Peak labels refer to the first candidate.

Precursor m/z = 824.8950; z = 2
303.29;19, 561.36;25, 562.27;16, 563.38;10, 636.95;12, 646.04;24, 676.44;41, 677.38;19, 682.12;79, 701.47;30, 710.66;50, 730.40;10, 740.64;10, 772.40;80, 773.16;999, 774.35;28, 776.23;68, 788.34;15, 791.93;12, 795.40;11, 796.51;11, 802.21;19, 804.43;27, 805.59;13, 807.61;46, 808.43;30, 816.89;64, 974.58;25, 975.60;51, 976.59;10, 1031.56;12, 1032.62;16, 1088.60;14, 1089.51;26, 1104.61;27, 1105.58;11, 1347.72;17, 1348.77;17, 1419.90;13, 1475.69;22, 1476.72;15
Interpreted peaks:
676.44,y5
804.43,y6
561.36,y4
974.58,y8
1475.69,y12-NH3
677.38,y5 M+1
303.29,y2
1476.72,y12-NH3 M+1
805.59,y6 M+1
Best match: (+57.02)-VMEEEGLKDEEKR, 20%; VM(+57.02)EEEGLKDEEKR, 5%; VMEEEGLK(+57.02)DEEKR, 5%; anything else, 70%
Observed mass: 1647.775 Da

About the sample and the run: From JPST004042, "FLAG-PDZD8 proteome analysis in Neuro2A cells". Derived from Mus musculus. Sample conditions: strain: Neuro2A; material: cells; extract: anti-FLAG immunoprecipitate, SDS-PAGE separated. The protein sample was treated with trypsin for digestion. The measurements were made on LTQ Orbitrap. Expect fragment mass errors of up to 0.5 m/z.